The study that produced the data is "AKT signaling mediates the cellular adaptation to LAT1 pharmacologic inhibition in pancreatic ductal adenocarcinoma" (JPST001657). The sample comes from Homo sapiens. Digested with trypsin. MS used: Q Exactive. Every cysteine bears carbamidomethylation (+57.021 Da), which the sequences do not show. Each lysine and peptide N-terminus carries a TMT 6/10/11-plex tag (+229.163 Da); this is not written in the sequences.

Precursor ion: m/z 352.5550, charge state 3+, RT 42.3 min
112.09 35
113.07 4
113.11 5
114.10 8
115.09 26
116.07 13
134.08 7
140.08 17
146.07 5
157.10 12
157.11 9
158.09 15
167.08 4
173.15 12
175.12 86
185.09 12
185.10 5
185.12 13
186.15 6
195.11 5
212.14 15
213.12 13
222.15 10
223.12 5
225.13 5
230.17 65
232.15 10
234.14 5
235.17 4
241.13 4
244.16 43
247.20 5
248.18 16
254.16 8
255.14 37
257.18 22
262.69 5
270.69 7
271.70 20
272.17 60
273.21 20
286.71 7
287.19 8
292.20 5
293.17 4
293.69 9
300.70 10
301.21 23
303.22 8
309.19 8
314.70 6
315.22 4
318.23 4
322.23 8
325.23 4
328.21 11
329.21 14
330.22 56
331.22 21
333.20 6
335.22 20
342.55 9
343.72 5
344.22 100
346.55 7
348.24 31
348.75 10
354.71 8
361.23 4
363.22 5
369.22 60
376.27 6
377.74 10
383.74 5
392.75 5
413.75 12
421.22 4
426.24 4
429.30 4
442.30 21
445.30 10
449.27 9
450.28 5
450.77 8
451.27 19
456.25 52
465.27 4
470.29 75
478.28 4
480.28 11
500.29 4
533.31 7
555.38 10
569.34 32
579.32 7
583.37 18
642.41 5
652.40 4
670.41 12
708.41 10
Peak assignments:
ion	m/z
imm R-NH3	112.09
int SP-CO	157.10
y1-H2O	157.11
y1-NH3	158.09
int SP-H2O	167.08
y1	175.12
int SP	185.09
y3²⁺	185.12
int PP	195.11
whole tag	230.17
b2²⁺	244.16
y2-H2O	254.16
y2-NH3	255.14
y2	272.17
b3²⁺	300.70
a1	303.22
b1	331.22
b4-H2O²⁺	335.22
b4²⁺	344.22
precursor-H2O³⁺	346.55
y6-NH3²⁺	354.71
y6²⁺	363.22
y3	369.22
b5-H2O²⁺	383.74
b5²⁺	392.75
y4	456.25
b2-NH3	470.29
y5	569.34
b3-NH3	583.37
b4-NH3	670.41
y6-NH3	708.41
Ranking:
#1 TRLSPPR (99%)
Modified residues: only the fixed ones | Molecular formula: C43[13C]4H83N14[15N]O12 | Theoretical neutral mass: 1054.6450 Da | Intensity explained: 56% | Protein: RNA-binding protein 14 (RBM14, Q96PK6) | Protein's organism: Homo sapiens | Neutral mass: 1054.643 Da | Order not shown by the fragments: none